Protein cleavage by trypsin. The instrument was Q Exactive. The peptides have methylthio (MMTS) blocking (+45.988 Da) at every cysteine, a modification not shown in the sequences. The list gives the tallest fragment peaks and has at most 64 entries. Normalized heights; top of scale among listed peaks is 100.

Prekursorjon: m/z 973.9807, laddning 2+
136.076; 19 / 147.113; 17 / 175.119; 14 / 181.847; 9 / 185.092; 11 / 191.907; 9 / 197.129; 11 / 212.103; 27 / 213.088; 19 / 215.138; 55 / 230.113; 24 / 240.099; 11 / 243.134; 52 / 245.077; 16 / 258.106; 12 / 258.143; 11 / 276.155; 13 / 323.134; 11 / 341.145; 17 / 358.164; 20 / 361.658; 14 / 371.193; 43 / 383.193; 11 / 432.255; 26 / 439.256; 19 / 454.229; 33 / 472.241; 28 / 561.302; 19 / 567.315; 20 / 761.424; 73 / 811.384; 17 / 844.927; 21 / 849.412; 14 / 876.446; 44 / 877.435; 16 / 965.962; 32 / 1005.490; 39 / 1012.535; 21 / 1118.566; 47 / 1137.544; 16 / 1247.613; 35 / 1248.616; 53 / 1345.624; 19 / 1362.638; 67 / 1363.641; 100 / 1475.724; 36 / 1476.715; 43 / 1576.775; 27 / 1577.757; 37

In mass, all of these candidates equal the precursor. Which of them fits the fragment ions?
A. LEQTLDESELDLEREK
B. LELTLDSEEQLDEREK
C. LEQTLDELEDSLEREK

Option C, LEQTLDELEDSLEREK. Ion types: b and y; matched: 12 for A, 5 for B and 15 for C.

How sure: secure
Interpreted peaks:
y1	147.113
internal QT-18	212.103
a2	215.138
internal QT	230.113
internal EQ-18	240.099
b2	243.134
internal DE	245.077
internal EQ	258.106
y2-18	258.143
y2	276.155
internal LDE	358.164
b3	371.193
y3	432.255
b4-18	454.229
b4	472.241
y4	561.302
b5-18	567.315
y6	761.424
b7-18	811.384
y7	876.446
y8	1005.490
y9	1118.566
y10	1247.613
y10 13C	1248.616
y11-17	1345.624
y11	1362.638
y11 13C	1363.641
y12	1475.724
y12 13C	1476.715
y13	1576.775